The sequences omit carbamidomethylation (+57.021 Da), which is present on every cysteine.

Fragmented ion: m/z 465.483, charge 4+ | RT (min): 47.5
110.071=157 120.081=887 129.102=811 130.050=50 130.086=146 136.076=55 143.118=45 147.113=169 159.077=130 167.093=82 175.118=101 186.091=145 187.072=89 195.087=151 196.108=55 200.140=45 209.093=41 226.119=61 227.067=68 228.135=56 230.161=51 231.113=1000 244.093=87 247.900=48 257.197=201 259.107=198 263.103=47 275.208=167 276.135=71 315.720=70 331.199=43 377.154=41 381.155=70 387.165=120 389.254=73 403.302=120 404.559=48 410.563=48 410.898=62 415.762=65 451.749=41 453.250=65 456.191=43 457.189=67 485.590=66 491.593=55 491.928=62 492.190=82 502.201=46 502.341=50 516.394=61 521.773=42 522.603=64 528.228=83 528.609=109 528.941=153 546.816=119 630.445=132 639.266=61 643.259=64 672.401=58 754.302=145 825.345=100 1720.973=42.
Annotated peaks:
m/z 147.11: y1
m/z 275.21: y2
m/z 403.30: y3
m/z 516.39: y4
m/z 630.45: y5
m/z 315.72: y5^2+
m/z 415.76: y7^2+
m/z 546.82: y9^2+
m/z 410.56: y10^3+
m/z 453.25: y12^3+
m/z 491.59: y13^3+
m/z 259.11: b2
m/z 387.17: b3
m/z 502.20: b4
m/z 129.10: y1-18
m/z 130.09: y1-17
m/z 231.11: a2
m/z 159.08: internal DA-28
m/z 167.09: internal GH-28
m/z 187.07: internal DA
m/z 195.09: internal GH
m/z 200.14: internal NI-28
m/z 228.14: internal NI
m/z 244.09: internal QD
m/z 263.10: internal FD
m/z 276.14: internal FQ
m/z 381.16: internal DAGH
m/z 457.19: internal GHFD
m/z 110.07: immonium H
m/z 120.08: immonium F
m/z 410.90: y10^3+ 13C
m/z 491.93: y13^3+ 13C
Possible peptides: {"[Gln->pyro-Glu]-QFQDAGHFDAENIKKK": 0.99}
Molecular formula: C83H123N23O26
Calculated mass: 1857.9010 Da
Intensity explained: 70%
Source protein: Spectrin alpha chain, non-erythrocytic 1 (SPTAN1, Q13813)
Position in protein: 743-758
Neutral mass: 1857.903 Da
Order not shown by the fragments: Q1-F2, A5-G6, F8-D9, A10-E11

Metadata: The sample material stems from Homo sapiens. Recorded for this sample: clinical group: histologically normal; time: adult; material: frontal cortex; extract: basic reversed-phase peptide fractionation; method: basic reversed-phase fractionation, LTQ Orbitrap Elite; fraction: 24. Protease used: trypsin. Dissociation method: HCD.